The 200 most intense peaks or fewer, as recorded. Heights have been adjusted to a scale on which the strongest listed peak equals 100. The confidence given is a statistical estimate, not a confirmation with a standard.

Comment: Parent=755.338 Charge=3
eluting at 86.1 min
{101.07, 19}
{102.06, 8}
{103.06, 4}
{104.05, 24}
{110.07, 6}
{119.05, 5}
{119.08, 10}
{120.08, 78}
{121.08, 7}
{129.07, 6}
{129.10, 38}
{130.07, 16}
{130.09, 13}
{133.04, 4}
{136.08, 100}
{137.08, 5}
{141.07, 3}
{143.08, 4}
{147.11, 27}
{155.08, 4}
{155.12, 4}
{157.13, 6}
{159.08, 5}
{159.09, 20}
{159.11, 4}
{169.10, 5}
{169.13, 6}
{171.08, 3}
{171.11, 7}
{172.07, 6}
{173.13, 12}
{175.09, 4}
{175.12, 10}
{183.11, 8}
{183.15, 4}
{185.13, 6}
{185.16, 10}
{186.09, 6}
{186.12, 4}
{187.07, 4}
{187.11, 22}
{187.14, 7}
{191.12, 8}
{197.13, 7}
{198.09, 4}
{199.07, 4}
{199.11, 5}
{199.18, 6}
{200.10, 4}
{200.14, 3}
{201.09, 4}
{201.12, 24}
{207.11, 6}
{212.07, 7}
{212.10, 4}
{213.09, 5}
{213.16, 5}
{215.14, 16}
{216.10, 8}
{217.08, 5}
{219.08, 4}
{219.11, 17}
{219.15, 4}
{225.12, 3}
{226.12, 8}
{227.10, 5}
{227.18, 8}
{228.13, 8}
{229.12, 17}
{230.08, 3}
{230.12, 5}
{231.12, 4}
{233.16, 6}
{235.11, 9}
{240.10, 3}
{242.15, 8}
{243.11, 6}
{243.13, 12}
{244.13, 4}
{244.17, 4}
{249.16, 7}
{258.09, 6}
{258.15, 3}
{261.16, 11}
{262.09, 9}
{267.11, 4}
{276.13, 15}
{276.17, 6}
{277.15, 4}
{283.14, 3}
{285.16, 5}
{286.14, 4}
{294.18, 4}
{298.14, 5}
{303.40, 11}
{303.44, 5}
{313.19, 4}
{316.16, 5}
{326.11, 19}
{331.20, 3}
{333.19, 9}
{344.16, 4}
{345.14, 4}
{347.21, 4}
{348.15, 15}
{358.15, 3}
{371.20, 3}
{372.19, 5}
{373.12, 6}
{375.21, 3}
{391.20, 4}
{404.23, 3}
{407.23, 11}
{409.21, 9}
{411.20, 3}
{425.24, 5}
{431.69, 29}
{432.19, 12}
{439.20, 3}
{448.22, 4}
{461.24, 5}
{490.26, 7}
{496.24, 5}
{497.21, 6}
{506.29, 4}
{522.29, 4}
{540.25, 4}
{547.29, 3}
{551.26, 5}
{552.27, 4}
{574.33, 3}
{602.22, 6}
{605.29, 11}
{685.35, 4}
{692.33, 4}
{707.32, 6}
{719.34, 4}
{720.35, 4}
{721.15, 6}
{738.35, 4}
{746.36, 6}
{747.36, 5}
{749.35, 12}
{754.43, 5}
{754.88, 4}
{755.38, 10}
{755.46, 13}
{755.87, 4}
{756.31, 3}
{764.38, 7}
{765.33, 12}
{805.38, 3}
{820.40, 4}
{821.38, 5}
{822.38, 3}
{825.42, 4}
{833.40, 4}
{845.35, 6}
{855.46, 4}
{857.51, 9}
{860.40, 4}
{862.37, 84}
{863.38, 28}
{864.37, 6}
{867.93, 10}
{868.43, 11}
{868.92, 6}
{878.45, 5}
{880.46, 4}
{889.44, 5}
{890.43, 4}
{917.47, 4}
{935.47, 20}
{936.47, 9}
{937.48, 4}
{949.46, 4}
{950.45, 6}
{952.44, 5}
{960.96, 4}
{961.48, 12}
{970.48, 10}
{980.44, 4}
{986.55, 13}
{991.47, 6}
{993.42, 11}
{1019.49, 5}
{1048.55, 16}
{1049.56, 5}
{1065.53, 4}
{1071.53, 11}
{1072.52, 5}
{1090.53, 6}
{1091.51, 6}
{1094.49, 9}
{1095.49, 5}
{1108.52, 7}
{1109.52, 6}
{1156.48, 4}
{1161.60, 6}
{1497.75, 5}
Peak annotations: 101.07 [a2+] | 104.05 [immonium M] | 120.08 [immonium F] | 121.08 [immonium F 13C] | 129.07 [b2+] | 129.10 [y1-H2O+] | 130.09 [y1-NH3+] | 133.04 [immonium C(cam)] | 136.08 [immonium Y] | 137.08 [immonium Y 13C] | 141.07 [int. SA-H2O] | 147.11 [y1+] | 159.08 [int. SA] | 159.09 [immonium W] | 186.09 [int. GQ] | 199.07 [int. DT-H2O] | 207.11 [int. AY-CO] | 217.08 [int. DT] | 235.11 [int. AY] | 243.11 [int. QN] | 244.13 [y2-NH3+] | 258.09 [int. PC[Carbamidomethyl]] | 261.16 [y2+] | 276.13 [b3+] | 344.16 [int. TQN] | 347.21 [a4+] | 372.19 [y3-NH3+] | 373.12 [int. PC[Carbamidomethyl]D] | 375.21 [b4+] | 431.69 [y7++] | 432.19 [y7++ 13C] | 490.26 [y4+] | 497.21 [y8++] | 602.22 [int. PC[Carbamidomethyl]DTQ] | 605.29 [y5+] | 746.36 [b8-H2O+] | 747.36 [b8-H2O+ 13C] | 764.38 [b8+] | 765.33 [y6+] | 845.35 [y7-NH3+] | 862.37 [y7+] | 863.38 [y7+ 13C] | 950.45 [b9+] | 993.42 [y8+] | 1019.49 [b10-H2O+] | 1090.53 [b11-H2O+] | 1091.51 [b11-NH3+] | 1108.52 [b11+] | 1109.52 [b11+ 13C] | 1156.48 [y9+]
Proposed peptide: AGFVGGQFWSAYMPC[Carbamidomethyl]DTQNK
Probability: 99%
Molecular formula: C101H142N26O30S2; Monoisotopic mass: 2262.9827 Da; Bond coverage: 13 of 19; Source protein: Dipeptidase 1 (Dpep1, P31428); Location: 73-92; Order not fixed by the main ion series: A1-G2, G5-F8, S10-A11, T17-Q18

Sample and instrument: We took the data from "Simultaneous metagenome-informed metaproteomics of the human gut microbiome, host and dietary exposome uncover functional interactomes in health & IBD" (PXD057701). The study's record names Homo sapiens and Mus musculus. The protein sample was treated with trypsin for digestion. Fragmented by HCD.